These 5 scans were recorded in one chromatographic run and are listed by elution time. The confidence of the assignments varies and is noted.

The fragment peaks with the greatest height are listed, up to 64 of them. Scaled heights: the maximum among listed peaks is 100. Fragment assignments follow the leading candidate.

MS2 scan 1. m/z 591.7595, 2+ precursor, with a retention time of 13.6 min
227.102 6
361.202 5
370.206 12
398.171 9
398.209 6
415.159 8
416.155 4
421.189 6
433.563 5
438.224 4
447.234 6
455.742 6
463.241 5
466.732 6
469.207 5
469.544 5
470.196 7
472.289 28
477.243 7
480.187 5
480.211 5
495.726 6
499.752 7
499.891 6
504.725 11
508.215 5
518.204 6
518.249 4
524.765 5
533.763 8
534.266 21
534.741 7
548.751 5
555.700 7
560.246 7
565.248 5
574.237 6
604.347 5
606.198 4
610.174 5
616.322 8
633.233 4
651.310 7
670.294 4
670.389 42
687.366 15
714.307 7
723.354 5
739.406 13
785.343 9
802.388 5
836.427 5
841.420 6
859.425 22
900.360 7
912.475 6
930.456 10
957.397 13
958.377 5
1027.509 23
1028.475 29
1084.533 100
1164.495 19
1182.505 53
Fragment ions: b5 = 398.17; b6 = 469.21; y9-H2O++ = 470.20; y6-H3PO4 = 616.32; b8-H2O = 651.31; y7-H3PO4 = 687.37; y6 = 714.31; y7 = 785.34; y8-H3PO4 = 802.39; y9-H3PO4 = 859.43; y8 = 900.36; y10-H3PO4 = 930.46; y9 = 957.40; y11-H3PO4 = 1027.51; prec = 1182.51
Peptide candidates:
1. GPAGDATVAS(ph)EK | 0.75
2. GPAGDAT(ph)VASEK | 0.25
Positional isomers that this scan does not fully resolve.
From protein: Neutral amino acid transporter B(0) (SLC1A5, Q15758) | Location: 526-537 | Species: Homo sapiens

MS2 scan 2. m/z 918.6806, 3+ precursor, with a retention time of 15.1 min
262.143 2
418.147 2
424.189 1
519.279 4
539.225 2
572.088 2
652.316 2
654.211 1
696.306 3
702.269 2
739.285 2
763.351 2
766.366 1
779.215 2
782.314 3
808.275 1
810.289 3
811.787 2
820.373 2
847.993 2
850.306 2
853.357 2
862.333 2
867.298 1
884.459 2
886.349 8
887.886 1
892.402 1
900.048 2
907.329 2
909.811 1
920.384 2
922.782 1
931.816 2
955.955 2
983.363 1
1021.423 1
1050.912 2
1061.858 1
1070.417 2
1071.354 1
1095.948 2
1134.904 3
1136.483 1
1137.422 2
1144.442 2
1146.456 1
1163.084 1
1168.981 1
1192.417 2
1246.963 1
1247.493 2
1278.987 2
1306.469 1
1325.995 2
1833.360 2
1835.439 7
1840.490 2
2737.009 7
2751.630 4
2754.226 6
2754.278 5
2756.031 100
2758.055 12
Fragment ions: y2 = 262.14; y4 = 519.28; b6 = 654.21; y12-H3PO4++ = 739.29; y6 = 763.35; b8 = 808.28; b15++ = 867.30; y7 = 892.40; y14++ = 909.81; b16++ = 931.82; y8 = 1021.42; y17++ = 1050.91; b21++ = 1246.96; y10-H2O = 1247.49
Peptide candidates:
1. NGSLDS(ph)PGKQDT(ph)EEDEEEDEKDK | 0.55
2. NGS(ph)LDSPGKQDT(ph)EEDEEEDEKDK | 0.30
Positional isomers that this scan does not fully resolve.
From protein: Nuclear migration protein nudC (NUDC, Q9Y266) | Location: 134-156 | Species: Homo sapiens

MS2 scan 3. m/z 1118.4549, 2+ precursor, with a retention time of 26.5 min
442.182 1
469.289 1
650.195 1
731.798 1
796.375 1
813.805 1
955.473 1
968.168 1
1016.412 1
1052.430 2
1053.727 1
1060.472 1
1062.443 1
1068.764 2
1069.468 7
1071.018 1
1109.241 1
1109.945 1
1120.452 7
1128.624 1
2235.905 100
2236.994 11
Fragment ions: y4 = 469.29; prec-H3PO4++ = 1069.47; prec-NH3++ = 1109.95; prec = 2235.91
Peptide candidates:
1. S(ph)QSESSDEVTELDLS(ph)HGKK | 0.10
2. SQS(ph)ESSDEVTELDLS(ph)HGKK | 0.05
3. SQSESS(ph)DEVTELDLS(ph)HGKK | 0.05
4. SQSES(ph)SDEVTELDLS(ph)HGKK | 0.05
5. none of these | 0.75
Positional isomers that this scan does not fully resolve.

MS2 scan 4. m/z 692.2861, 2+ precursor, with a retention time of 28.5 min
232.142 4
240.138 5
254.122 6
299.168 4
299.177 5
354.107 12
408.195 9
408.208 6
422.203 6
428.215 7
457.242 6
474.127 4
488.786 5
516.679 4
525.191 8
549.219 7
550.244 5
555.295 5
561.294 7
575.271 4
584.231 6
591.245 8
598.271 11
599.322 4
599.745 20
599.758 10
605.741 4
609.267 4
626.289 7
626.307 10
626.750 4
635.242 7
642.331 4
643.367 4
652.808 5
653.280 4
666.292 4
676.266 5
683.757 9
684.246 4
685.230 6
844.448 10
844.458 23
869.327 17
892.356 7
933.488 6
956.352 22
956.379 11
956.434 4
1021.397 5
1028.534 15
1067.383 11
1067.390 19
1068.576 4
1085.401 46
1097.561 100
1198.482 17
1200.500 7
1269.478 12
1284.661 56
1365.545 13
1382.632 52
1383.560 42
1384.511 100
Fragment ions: b3 = 299.17; y3 = 408.20; b4 = 428.22; y9++ = 599.75; y5-NH3 = 609.27; y5 = 626.29; y10-NH3++ = 626.75; y6 = 869.33; y7-CH4SO = 892.36; y7 = 956.35; y8-CH4SO = 1021.40; y8-H2O = 1067.39; y8 = 1085.40; y9 = 1198.48; prec = 1383.56
Peptide candidates:
1. NALESY(ph)AFNM(ox)K | 0.99
Modified residues: phosphorylation on Y6 and oxidation on M10 | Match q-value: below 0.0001 | Order taken from the database: N1-A2, A7-F8, N9-K11

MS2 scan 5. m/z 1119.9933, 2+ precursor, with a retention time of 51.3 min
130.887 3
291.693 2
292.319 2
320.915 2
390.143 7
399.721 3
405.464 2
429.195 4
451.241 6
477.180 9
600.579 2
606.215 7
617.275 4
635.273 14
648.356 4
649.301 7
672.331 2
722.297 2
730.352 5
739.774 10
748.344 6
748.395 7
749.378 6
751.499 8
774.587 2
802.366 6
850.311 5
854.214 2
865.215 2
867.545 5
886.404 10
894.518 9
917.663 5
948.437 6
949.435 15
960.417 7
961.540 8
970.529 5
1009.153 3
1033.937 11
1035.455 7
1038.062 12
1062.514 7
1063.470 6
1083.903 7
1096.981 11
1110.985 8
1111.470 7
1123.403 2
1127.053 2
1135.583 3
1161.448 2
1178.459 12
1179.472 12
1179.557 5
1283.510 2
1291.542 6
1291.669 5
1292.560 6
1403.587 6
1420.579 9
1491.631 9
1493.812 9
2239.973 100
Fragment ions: y2 = 390.14; int. DEAI = 429.20; y3 = 477.18; y4 = 606.22; b6 = 635.27; b7-H2O = 730.35; b7 = 748.34; b9 = 948.44; y16++ = 960.42; y17++ = 1033.94; prec-H2O++ = 1110.99; prec-NH3++ = 1111.47; y9-NH3 = 1161.45; y9 = 1178.46; y9 isotope = 1179.47; y10 = 1291.54; y11-NH3 = 1403.59; y11 = 1420.58; y12 = 1491.63
Peptide candidates:
1. TAFDEAIAELDTLNEESY(ph)K | 0.99
Modified residues: phosphorylation on Y18 | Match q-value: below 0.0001 | From protein: 14-3-3 protein beta/alpha (YWHAB, P31946) | Location: 196-214 | Species: Homo sapiens | Order taken from the database: T1-A2, D4-A6, D11-E15, Y18-K19

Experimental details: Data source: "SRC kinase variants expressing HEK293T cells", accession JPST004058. The sample comes from Homo sapiens. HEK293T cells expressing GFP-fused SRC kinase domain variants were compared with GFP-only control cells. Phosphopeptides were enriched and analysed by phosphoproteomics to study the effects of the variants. Sample details: strain: HEK293T; material: cell lysate; extract: TiO2 phosphopeptide enrichment. Cleaved with trypsin.